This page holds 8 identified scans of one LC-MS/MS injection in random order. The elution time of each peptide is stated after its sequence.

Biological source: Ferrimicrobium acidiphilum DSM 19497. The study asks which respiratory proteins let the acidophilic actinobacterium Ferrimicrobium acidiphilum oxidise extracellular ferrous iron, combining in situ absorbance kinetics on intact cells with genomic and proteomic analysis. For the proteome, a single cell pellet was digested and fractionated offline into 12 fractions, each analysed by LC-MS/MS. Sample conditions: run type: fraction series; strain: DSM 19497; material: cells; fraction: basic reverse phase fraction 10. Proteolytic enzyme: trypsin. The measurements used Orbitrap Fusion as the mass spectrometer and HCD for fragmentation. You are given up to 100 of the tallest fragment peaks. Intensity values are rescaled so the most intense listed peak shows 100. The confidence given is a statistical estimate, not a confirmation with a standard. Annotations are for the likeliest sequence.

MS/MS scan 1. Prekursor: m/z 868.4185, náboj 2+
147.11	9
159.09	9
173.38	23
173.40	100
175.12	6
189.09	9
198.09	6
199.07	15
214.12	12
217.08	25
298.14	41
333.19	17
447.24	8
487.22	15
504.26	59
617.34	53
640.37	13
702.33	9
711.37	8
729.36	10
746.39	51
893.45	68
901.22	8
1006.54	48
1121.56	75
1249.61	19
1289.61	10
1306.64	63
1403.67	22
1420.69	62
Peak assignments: y1 at 147.11, imm(W) at 159.09, a2 at 189.09, b2-H2O at 199.07, VN internal at 214.12, b2 at 217.08, b3-H2O at 298.14, y2 at 333.19, y3 at 447.24, b5 at 487.22, y4 at 504.26, y5 at 617.34, y6-NH3 at 729.36, y6 at 746.39, y7 at 893.45, y8 at 1006.54, y9 at 1121.56, y10 at 1249.61, b12 at 1289.61, y11 at 1306.64, y12-NH3 at 1403.67, y12 at 1420.69
ID: DTVNGQDLFELGNWK
Assignment confidence: 0.99
Recorded at 40.8 min

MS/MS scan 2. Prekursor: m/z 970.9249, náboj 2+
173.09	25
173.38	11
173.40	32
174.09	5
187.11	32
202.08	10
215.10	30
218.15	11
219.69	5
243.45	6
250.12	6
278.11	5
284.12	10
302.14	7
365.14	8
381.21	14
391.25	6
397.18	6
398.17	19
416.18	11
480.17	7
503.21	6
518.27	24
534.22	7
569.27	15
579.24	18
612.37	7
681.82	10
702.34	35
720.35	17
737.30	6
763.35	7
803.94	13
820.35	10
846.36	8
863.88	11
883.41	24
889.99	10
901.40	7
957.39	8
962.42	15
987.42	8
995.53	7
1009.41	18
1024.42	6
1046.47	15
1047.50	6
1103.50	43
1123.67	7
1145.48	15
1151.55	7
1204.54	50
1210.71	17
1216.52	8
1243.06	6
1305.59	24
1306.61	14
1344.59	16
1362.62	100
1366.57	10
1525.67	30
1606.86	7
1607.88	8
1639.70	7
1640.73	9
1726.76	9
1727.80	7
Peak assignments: SN-CO internal at 174.09, a2 at 187.11, SN internal at 202.08, b2 at 215.10, y2 at 218.15, NY-CO internal at 250.12, NY internal at 278.11, b3-H2O at 284.12, b3 at 302.14, SNY internal at 365.14, y3 at 381.21, b4-H2O at 398.17, b4 at 416.18, YW[Oxidation]H internal at 503.21, y4 at 518.27, b5 at 579.24, y11²⁺ at 681.82, y5 at 720.35, y12²⁺ at 763.35, y13²⁺ at 820.35, y14²⁺ at 863.88, y6 at 883.41, parent-NH3²⁺ at 962.42, y7 at 1046.47, y8 at 1103.50, y9 at 1204.54, y10 at 1305.59, y11-H2O at 1344.59, y11 at 1362.62, y12 at 1525.67, y13 at 1639.70, y14 at 1726.76
ID: DVSNYGTTGYYW[Oxidation]HYAK
Assignment confidence: 0.90
Recorded at 28.9 min

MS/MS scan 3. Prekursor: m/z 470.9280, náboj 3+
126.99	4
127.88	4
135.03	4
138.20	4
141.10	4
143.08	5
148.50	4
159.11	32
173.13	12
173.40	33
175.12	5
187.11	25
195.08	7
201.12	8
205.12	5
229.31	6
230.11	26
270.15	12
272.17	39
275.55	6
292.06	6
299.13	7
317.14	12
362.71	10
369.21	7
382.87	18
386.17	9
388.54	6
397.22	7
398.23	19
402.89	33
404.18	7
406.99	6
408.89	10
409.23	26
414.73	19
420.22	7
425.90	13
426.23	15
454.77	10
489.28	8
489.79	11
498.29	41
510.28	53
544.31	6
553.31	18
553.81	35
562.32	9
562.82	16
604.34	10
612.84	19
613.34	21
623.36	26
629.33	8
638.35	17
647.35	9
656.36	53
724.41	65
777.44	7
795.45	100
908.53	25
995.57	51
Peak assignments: a2 at 159.11, SL-CO internal at 173.13, y1 at 175.12, b2 at 187.11, SL internal at 201.12, y3²⁺ at 205.12, TQ internal at 230.11, b3-H2O at 270.15, y2 at 272.17, y6²⁺ at 362.71, y7²⁺ at 398.23, STQS internal at 404.18, y11³⁺ at 408.89, y3 at 409.23, y8²⁺ at 454.77, y9-H2O²⁺ at 489.28, y9²⁺ at 498.29, y4 at 510.28, y10-H2O²⁺ at 553.31, y10-NH3²⁺ at 553.81, y10²⁺ at 562.32, y11²⁺ at 612.84, y11²⁺ M+1 at 613.34, y5 at 623.36, y12-H2O²⁺ at 647.35, y12²⁺ at 656.36, y6 at 724.41, y7-H2O at 777.44, y7 at 795.45, y8 at 908.53, y9 at 995.57
ID: VSTQSLATLTHPR
Assignment confidence: 0.99
Recorded at 24.7 min

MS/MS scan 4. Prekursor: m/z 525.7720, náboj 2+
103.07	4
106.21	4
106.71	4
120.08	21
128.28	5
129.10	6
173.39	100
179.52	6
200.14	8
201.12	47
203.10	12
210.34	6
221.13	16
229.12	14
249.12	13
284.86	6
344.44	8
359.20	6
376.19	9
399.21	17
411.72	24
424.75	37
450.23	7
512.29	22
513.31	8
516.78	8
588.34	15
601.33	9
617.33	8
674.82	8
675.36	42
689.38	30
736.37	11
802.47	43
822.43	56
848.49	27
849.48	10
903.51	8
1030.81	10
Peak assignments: imm(F) at 120.08, a2 at 201.12, b2 at 229.12, b3 at 376.19, y3 at 399.21, y6²⁺ at 411.72, y4 at 512.29, y5 at 675.36, y6 at 822.43
ID: DIFYLHSR
Assignment confidence: 0.98
Recorded at 28.3 min

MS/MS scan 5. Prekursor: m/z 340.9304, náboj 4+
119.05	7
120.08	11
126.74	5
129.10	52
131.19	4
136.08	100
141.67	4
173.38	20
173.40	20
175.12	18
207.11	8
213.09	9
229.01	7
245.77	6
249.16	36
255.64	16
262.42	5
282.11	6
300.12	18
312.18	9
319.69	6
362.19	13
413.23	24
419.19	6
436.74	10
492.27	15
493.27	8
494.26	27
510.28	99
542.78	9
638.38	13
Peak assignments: imm(F) at 120.08, imm(Y) at 136.08, y1 at 175.12, y3²⁺ at 207.11, PD internal at 213.09, a2 at 249.16, y4²⁺ at 255.64, PDS-H2O internal at 282.11, PDS internal at 300.12, y2 at 312.18, y5²⁺ at 319.69, y9³⁺ at 362.19, y3 at 413.23, y7²⁺ at 436.74, y4-H2O at 492.27, y8²⁺ at 494.26, y4 at 510.28, y9²⁺ at 542.78, y5 at 638.38
ID: YLPDSFKPTHR
Assignment confidence: 0.99
Recorded at 21.1 min

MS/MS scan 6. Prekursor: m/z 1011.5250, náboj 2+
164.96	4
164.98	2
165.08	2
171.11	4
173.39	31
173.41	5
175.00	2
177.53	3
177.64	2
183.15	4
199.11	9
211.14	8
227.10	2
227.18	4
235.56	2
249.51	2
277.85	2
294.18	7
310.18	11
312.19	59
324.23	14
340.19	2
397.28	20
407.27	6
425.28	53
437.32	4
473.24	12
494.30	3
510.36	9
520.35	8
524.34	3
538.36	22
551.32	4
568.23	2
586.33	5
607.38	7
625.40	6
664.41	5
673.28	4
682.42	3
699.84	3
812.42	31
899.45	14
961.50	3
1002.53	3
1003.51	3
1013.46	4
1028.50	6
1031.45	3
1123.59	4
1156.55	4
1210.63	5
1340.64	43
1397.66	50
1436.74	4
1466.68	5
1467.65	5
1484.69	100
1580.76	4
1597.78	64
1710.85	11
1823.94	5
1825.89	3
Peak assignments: a2 at 171.11, PL-CO internal at 183.15, b2 at 199.11, PL internal at 211.14, PE internal at 227.10, LI internal at 227.18, b3-H2O at 294.18, y2 at 310.18, b3 at 312.19, PLI internal at 324.23, PEL internal at 340.19, a4 at 397.28, b4-H2O at 407.27, b4 at 425.28, PLII internal at 437.32, y3 at 473.24, a5 at 510.36, b5-H2O at 520.35, PLIIS internal at 524.34, b5 at 538.36, y4 at 586.33, b6-H2O at 607.38, b6 at 625.40, b7-H2O at 664.41, b7 at 682.42, y6 at 812.42, y7 at 899.45, parent-H2O²⁺ at 1002.53, y8 at 1028.50, b11 at 1123.59, y9 at 1156.55, b12 at 1210.63, y11 at 1340.64, y12 at 1397.66, b14 at 1436.74, y13-H2O at 1466.68, y13-NH3 at 1467.65, y13 at 1484.69, y14-NH3 at 1580.76, y14 at 1597.78, y15 at 1710.85, y16 at 1823.94
ID: TPLIISGPSQQ[Deamidated]SPELYYK
Assignment confidence: 0.90
Alternative assignments: TPLIISGPSQ[Deamidated]QSPELYYK [0.05]
Recorded at 34.4 min

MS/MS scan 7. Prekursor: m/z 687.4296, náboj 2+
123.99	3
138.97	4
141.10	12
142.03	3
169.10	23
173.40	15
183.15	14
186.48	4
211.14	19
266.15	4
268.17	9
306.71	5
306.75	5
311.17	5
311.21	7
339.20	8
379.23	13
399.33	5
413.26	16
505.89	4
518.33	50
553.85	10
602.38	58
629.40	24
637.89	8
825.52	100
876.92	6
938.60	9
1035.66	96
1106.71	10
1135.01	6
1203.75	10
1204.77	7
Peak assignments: AP-CO internal at 141.10, AP internal at 169.10, PL-CO internal at 183.15, PL internal at 211.14, PAP internal at 266.15, b3 at 268.17, a4 at 311.21, b4 at 339.20, PAPL internal at 379.23, y8²⁺ at 413.26, y10²⁺ at 518.33, y11²⁺ at 553.85, y12²⁺ at 602.38, y6 at 629.40, y13²⁺ at 637.89, y8 at 825.52, y9 at 938.60, y10 at 1035.66, y12 at 1203.75
ID: VAPAPLPVPVTGKK
Assignment confidence: 0.99
Recorded at 24.7 min

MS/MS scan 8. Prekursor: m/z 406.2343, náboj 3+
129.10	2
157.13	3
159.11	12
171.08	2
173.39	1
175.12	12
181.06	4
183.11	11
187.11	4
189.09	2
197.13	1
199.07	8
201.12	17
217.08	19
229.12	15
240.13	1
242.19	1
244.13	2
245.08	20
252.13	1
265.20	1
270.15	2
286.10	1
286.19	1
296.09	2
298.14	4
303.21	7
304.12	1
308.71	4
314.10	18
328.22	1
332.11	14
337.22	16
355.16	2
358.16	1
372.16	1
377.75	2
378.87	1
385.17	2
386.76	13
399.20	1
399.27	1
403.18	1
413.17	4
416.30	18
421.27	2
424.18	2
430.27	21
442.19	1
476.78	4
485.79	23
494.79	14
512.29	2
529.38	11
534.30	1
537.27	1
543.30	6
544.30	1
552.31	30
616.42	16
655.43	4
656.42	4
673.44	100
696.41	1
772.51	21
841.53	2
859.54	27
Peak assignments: SV-CO internal at 159.11, y1 at 175.12, SV internal at 187.11, ES-CO internal at 189.09, ES-H2O internal at 199.07, a2 at 201.12, ES internal at 217.08, b2 at 229.12, LK internal at 242.19, SVG internal at 244.13, N[Deamidated]E internal at 245.08, y4²⁺ at 265.20, y2-NH3 at 286.19, y2 at 303.21, y5²⁺ at 308.71, N[Deamidated]ES-H2O internal at 314.10, y6-H2O²⁺ at 328.22, N[Deamidated]ES internal at 332.11, y6²⁺ at 337.22, b3 at 358.16, y7-H2O²⁺ at 377.75, y7²⁺ at 386.76, y3-NH3 at 399.27, y3 at 416.30, y8-H2O²⁺ at 421.27, y8²⁺ at 430.27, y9-H2O²⁺ at 485.79, y9²⁺ at 494.79, y4 at 529.38, y10-H2O²⁺ at 543.30, y10²⁺ at 552.31, y5 at 616.42, y6-H2O at 655.43, y6-NH3 at 656.42, y6 at 673.44, y7 at 772.51, y8-H2O at 841.53, y8 at 859.54
ID: LN[Deamidated]ESVGSILKR
Assignment confidence: 0.99
Recorded at 26.6 min